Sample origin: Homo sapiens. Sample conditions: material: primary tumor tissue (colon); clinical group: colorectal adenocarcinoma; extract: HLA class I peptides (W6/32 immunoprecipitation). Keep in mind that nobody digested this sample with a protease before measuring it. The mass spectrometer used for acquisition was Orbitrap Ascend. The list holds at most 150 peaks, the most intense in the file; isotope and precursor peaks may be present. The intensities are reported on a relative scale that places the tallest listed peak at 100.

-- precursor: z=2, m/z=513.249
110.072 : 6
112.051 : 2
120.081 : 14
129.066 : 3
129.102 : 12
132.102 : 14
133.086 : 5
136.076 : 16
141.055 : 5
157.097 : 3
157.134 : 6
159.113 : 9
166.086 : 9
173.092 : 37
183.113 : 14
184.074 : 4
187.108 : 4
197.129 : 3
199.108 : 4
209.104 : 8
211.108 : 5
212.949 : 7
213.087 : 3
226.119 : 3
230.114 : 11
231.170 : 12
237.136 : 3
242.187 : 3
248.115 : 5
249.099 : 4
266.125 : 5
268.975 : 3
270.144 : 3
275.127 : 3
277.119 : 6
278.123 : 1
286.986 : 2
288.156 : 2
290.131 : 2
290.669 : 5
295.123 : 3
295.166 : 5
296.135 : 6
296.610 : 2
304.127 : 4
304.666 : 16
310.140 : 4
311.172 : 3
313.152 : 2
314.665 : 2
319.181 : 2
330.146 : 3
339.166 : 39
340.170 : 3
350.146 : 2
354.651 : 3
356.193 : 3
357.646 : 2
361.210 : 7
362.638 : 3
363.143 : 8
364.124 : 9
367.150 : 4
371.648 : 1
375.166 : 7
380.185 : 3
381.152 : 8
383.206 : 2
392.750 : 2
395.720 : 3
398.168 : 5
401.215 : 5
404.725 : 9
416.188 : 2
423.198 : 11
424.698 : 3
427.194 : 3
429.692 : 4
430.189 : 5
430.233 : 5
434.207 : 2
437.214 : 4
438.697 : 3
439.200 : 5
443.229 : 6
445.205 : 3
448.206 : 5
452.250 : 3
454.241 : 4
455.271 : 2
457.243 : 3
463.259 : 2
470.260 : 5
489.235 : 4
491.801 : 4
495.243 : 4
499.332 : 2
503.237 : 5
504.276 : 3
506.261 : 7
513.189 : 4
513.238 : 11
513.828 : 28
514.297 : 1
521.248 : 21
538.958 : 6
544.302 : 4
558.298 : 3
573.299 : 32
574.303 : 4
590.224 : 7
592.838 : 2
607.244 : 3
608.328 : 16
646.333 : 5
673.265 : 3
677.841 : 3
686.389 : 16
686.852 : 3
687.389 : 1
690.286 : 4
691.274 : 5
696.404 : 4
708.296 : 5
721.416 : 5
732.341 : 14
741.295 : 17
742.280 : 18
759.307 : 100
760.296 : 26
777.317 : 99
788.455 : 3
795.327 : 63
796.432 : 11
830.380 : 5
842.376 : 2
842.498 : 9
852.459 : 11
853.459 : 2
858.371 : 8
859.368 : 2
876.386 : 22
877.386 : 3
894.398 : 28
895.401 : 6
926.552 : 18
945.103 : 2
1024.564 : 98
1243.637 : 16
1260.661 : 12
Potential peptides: {"QHDPETSVL": "99%"}
PTMs: none
Formula: C43H68N12O17
Source protein: Neutral alpha-glucosidase AB (GANAB, Q14697)
Position in protein: 918-926
Organism: Homo sapiens
Residues whose order the peaks leave open: Q1-H2, P4-E5
Peaks accounted for:
ion	m/z
y1	132.102
y2	231.170
b2	266.125
b3	381.152
b5	607.244
b5^2+	304.127
b6	708.296
b6^2+	354.651
b7	795.327
b7^2+	398.168
b8	894.398
b2-H2O	248.115
b2-NH3	249.099
b3-H2O	363.143
b3-NH3	364.124
b5-NH3	590.224
b5-H2O^2+	295.123
b6-H2O	690.286
b6-NH3	691.274
b7-H2O	777.317
b8-H2O	876.386
b8-H2O^2+	438.697
internal-TSV-H2O	270.144
internal-TSV	288.156
internal-HDP	350.146
H immonium	110.072
b8-H2O isotope	877.386
b8 isotope	895.401